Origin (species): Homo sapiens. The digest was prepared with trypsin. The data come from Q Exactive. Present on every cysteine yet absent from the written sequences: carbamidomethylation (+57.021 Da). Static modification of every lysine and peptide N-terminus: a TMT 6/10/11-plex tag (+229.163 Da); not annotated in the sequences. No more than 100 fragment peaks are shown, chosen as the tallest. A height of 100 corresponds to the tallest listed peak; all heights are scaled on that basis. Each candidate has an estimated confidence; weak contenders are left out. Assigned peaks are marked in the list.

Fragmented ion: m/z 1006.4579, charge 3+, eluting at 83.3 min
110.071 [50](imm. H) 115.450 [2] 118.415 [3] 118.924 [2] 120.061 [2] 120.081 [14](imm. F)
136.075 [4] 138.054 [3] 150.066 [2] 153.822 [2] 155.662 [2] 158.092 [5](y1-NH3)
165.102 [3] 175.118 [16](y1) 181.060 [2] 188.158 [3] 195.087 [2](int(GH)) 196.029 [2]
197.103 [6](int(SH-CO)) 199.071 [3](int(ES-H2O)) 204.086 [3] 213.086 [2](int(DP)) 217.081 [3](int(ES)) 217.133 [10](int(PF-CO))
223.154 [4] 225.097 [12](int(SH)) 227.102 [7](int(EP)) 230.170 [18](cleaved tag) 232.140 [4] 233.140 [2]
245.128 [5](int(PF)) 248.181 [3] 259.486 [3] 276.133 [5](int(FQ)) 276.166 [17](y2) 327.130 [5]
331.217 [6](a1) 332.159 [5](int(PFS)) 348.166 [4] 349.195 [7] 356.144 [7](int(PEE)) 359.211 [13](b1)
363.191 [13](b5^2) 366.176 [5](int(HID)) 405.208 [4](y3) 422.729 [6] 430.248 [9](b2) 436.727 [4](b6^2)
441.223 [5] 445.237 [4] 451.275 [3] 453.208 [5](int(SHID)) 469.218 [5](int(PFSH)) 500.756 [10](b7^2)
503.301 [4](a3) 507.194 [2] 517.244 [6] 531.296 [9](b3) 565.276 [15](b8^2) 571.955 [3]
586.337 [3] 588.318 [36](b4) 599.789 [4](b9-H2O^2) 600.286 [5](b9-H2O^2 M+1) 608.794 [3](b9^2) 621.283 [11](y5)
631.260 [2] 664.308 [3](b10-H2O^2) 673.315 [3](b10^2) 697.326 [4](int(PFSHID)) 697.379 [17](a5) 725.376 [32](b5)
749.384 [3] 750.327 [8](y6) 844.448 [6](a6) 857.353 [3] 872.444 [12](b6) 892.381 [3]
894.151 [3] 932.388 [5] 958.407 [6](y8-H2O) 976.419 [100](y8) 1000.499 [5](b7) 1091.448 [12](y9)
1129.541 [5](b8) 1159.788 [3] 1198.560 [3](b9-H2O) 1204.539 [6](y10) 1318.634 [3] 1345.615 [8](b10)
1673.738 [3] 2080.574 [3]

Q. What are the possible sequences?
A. EATGHFQESEPFSHIDPEESEETR, confident